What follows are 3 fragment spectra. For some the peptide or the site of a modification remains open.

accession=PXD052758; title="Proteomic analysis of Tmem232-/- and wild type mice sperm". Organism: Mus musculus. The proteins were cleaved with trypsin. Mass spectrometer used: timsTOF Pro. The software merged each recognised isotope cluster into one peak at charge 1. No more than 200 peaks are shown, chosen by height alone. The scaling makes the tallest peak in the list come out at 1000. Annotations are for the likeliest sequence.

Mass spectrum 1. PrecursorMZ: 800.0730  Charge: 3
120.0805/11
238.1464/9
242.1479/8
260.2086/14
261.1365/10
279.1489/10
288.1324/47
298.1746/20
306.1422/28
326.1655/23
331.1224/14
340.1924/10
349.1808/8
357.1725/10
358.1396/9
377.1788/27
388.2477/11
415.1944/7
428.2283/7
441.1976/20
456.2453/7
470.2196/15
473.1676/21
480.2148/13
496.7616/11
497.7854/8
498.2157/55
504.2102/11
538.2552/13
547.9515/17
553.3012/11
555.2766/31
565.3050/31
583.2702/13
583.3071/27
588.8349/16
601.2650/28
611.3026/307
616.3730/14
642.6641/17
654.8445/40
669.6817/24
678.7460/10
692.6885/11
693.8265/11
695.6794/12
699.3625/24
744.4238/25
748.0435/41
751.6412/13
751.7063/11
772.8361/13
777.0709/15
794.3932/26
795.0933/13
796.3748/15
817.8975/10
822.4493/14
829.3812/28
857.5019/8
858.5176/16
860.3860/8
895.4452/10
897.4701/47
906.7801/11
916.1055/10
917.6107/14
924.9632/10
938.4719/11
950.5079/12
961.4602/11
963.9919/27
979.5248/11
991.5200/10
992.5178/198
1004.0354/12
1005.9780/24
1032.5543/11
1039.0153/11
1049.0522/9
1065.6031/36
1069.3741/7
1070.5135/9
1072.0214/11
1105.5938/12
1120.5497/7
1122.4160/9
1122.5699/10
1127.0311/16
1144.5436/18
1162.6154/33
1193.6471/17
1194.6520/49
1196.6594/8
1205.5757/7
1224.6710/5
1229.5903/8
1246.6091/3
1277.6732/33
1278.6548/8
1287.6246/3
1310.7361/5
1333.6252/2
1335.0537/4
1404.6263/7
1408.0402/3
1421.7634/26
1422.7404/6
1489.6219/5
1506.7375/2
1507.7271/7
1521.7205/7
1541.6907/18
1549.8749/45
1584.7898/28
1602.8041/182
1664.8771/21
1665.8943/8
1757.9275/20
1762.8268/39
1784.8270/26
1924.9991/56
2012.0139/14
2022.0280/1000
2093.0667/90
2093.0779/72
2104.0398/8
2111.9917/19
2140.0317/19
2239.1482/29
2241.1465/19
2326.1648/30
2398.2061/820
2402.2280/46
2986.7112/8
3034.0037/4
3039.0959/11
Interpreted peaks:
mz,ion
388.25,y3 +QLK
744.42,y6 +EVQ
857.50,y7 +L
497.79,y8^2 +H
1065.60,y9 +A
1194.65,y10 +Q(deam)
654.84,y11^2 +N
1421.76,y12 +L
1549.87,y13 +K
1664.88,y14 +D
897.47,y15^2 +E
1925.00,y16 +M
2022.03,y17 +P
2093.07,y18 +A
1120.55,y19^2 +F
306.14,b3 +ASF
377.18,b4 +A
1333.63,b12
1404.63,b13 +A
1541.69,b14 +H
1005.98,b18^2
288.13,b3-18
480.21,b9-18^2
693.83,b13-18^2
794.39,precursor-17^3
2398.21,precursor
357.17,internal LNQ(deam)
358.14,internal PME
473.17,internal PMED
504.21,internal MEDK
601.27,internal PMEDK
120.08,imm(F)
1665.89,y14 13C
Ranking:
#1 ASFAPMEDKLNQ(deam)AHLEVQQLK, probability 0.60
#2 ASFAPMEDKLN(deam)QAHLEVQQLK, probability 0.40
The site of the modification is ambiguous.
From protein: Outer dense fiber protein 2 (Odf2, A3KGV1) | Protein positions: 513-533

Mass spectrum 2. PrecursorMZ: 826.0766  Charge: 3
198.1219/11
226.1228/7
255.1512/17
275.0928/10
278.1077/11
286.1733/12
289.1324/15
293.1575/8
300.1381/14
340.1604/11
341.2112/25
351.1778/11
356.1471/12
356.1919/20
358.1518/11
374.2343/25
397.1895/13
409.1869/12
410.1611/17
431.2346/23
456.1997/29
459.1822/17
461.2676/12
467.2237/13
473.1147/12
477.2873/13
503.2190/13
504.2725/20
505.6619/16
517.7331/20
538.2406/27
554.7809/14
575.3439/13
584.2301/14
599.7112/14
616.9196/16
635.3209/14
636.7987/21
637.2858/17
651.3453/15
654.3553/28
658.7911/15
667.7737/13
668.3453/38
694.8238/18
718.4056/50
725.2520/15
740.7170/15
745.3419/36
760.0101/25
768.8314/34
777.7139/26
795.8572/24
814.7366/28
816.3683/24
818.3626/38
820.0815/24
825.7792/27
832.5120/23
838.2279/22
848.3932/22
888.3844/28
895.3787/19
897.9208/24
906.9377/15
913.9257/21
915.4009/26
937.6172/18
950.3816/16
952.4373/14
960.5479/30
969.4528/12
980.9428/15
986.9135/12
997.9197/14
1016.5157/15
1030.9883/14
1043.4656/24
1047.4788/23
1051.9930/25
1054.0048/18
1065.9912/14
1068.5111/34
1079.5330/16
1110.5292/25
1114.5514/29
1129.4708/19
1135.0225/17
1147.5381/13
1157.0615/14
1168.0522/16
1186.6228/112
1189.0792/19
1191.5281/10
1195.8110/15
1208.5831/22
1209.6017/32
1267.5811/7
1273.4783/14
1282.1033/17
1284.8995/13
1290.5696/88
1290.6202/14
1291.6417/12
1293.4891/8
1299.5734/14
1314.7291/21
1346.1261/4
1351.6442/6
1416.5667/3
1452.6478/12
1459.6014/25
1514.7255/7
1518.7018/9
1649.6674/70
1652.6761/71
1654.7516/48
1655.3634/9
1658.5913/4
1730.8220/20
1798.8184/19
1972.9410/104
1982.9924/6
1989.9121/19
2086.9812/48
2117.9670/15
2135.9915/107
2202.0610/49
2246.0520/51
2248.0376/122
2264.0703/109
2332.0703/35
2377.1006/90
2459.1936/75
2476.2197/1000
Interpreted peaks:
mz,ion
374.23,y3 +VQK
718.41,y7
960.55,y9 +EL
1186.62,y11 +PE
1314.73,y12 +K
1972.94,y17
2135.99,y18 +Y
1068.51,y18^2
2264.07,y19 +Q
1189.08,y20^2 +L
341.21,b3 +VLQ
504.27,b4 +Y
1290.62,b10
1051.99,b18^2
2202.06,b19 +V
2117.97,y18-18
2246.05,y19-18
636.80,b10-18^2
637.29,b10-17^2
1798.82,b15-17
1043.47,b18-17^2
1157.06,b20-17^2
820.08,precursor-18^3
2476.22,precursor
356.15,internal PEE
Ranking:
#1 VLQYYQESEKPEELGSVTVQK plus a sodium ion in place of a proton (+21.982 Da), site not determined, probability 0.90
From protein: Mitochondrial carrier homolog 2 (Mtch2, Q791V5) | Protein positions: 91-111

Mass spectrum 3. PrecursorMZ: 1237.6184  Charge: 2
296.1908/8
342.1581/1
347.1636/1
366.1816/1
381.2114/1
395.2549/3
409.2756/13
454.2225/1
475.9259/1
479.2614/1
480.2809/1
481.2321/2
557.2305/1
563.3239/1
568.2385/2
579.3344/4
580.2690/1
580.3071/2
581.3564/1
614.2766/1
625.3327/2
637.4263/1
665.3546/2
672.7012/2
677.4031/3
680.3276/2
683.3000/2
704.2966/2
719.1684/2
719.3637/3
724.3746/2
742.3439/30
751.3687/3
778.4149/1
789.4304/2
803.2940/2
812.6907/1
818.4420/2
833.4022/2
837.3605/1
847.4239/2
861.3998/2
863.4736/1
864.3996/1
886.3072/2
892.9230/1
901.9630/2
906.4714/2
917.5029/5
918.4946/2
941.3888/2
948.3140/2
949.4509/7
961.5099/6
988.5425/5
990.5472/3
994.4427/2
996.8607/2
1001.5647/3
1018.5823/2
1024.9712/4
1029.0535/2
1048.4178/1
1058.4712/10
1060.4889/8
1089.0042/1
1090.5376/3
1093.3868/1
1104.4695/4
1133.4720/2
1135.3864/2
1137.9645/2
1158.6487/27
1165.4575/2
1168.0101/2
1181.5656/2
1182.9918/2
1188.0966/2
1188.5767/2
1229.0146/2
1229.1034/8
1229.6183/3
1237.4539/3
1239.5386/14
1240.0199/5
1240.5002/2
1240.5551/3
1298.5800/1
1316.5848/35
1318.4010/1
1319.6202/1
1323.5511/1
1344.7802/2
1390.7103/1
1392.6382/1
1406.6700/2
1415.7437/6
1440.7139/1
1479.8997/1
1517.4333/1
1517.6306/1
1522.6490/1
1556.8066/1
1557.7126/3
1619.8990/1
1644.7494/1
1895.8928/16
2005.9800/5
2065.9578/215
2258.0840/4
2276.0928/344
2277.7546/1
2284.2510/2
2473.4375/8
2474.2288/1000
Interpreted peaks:
mz,ion
347.16,y3 +GDR
742.34,y7
1316.58,y13
1557.71,y16 +AGL
1895.89,y20
2065.96,y22 +P(ox)G
2276.09,y24 +PL
409.28,b4
917.50,b10
988.54,b11 +A
1158.65,b13 +GL
1415.74,b16 +P(ox)GS
1298.58,y13-18
1024.97,y22-17^2
2258.08,y24-18
1229.10,precursor-17^2
2474.23,precursor
381.21,internal PLP(ox)G
568.24,internal P(ox)GPQGD
Ranking:
#1 VVPLP(ox)GPP(ox)GAAGLP(ox)GSP(ox)GFP(ox)GPQGDR, probability 0.35